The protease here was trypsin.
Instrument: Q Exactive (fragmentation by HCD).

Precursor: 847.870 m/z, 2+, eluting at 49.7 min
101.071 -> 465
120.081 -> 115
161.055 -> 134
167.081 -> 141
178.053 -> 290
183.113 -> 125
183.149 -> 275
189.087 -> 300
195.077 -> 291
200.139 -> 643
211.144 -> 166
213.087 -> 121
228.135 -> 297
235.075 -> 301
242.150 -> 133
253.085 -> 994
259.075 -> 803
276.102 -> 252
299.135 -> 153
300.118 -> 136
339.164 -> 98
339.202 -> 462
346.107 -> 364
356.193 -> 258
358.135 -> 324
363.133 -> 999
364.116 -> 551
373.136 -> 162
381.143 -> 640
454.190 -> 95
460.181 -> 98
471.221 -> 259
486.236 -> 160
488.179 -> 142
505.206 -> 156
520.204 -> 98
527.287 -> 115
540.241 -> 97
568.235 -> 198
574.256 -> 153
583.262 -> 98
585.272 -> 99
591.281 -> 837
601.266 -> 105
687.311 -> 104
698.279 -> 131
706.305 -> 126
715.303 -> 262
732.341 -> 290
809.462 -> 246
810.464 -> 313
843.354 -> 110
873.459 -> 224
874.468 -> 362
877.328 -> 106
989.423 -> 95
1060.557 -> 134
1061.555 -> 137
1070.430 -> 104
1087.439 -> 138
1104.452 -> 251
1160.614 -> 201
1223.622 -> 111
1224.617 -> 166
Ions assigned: 253.085 is y2 | 381.143 is y3 | 591.281 is y5 | 706.305 is y6 | 228.135 is b2 | 356.193 is b3 | 471.221 is b4 | 585.272 is b5 | 732.341 is b6 | 989.423 is b8 | 1104.452 is b9 | 189.087 is y2-CH4SO | 235.075 is y2-H2O | 363.133 is y3-H2O | 364.116 is y3-NH3 | 574.256 is y5-NH3 | 339.164 is b3-NH3 | 454.190 is b4-NH3 | 568.235 is b5-NH3 | 715.303 is b6-NH3 | 843.354 is b7-NH3 | 1087.439 is b9-NH3 | 200.139 is a2 | 183.149 is int(PI-CO) | 211.144 is int(PI) | 213.087 is int(DP) | 242.150 is int(LQ) | 276.102 is int(QM[Oxidation]) | 339.202 is int(PIQ) | 358.135 is int(QDN) | 373.136 is int(QED) | 486.236 is int(PIQM[Oxidation]) | 505.206 is int(QDNF) | 520.204 is int(FQED) | 101.071 is imm. Q | 120.081 is imm. F
Best hit: NLQDNFQEDPIQM[Oxidation]S, 99%
Backbone bonds with an ion: 9 of 13; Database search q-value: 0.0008; Protein match: Signal transducer and activator of transcription 1-alpha/beta (STAT1, P42224); Taxon: Homo sapiens